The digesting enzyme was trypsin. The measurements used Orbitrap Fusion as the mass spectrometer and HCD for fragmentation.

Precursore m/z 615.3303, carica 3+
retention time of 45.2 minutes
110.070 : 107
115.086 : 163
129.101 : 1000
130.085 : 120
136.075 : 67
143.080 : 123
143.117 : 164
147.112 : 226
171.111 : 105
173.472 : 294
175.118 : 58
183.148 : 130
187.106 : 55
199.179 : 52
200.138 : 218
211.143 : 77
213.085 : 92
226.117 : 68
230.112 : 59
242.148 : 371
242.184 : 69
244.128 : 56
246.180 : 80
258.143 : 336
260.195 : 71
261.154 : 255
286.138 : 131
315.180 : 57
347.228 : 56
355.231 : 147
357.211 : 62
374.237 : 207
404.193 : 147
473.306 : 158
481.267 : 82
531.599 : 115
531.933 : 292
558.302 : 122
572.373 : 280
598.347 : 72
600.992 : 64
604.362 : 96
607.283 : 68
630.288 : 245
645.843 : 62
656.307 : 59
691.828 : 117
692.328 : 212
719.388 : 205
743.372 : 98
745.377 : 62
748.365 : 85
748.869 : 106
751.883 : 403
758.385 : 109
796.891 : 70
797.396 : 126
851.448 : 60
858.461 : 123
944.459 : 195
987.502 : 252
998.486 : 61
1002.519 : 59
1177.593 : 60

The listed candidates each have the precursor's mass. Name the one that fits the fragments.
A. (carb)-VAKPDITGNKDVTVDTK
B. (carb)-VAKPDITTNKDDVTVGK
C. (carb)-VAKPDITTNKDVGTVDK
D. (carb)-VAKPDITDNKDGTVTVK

D, namely (carb)-VAKPDITDNKDGTVTVK. b and y ions matched: 6 for A, 6 for B, 6 for C and 11 for D.

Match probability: 85%
Annotation: a1 at 115.09, y1-H2O at 129.10, y1-NH3 at 130.09, b1 at 143.08, y1 at 147.11, y2 at 246.18, y3 at 347.23, y9++ at 481.27, y6 at 604.36, y12++ at 645.84, y7 at 719.39, y14-NH3++ at 743.37, y14++ at 751.88, y16++ at 851.45, y11 at 1177.59